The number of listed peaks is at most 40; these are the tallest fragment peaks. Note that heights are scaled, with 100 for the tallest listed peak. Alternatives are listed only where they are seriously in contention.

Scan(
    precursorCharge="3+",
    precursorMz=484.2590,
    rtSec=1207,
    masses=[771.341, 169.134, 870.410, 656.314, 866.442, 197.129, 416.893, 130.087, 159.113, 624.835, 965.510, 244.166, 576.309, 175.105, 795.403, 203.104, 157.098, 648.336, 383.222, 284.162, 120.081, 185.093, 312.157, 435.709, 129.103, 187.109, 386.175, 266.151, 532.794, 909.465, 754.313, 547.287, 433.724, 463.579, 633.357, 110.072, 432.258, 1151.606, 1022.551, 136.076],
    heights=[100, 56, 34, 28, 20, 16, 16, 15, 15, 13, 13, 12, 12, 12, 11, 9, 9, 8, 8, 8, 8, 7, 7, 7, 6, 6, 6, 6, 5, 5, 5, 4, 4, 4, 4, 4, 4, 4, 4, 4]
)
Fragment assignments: 432.258: y3; 547.287: y4; 648.336: y5; 795.403: y6; 866.442: y7; 433.724: y7^2; 965.510: y8; 532.794: y9^2; 1151.606: y10; 576.309: y10^2; 624.835: y11^2; 416.893: y11^3; 203.104: b2; 185.093: b2-H2O; 266.151: int PSV-H2O; 284.162: int PSV; 120.081: imm(F)
Rank 1: TTPSVVAFTDKER - 0.99
Chemical formula: C63H103N17O22 | Calculated mass: 1449.7464 Da | Backbone bonds with an ion: 9 of 12 | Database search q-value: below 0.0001 | Protein: Chaperone protein DnaK (dnaK, Q72DW8) | Observed mass: 1449.755 Da | Order taken from the database: K11-R13

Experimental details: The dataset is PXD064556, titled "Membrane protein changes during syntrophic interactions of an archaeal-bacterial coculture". The study's record names Nitratidesulfovibrio vulgaris str. Hildenborough and Methanococcus maripaludis S2. Experimental condition: material: whole cells; medium: CCMA medium, anaerobic, 37 °C; time: stationary phase. Digest: trypsin. Instrument used: Orbitrap Exploris 480. Fragmentation used: HCD.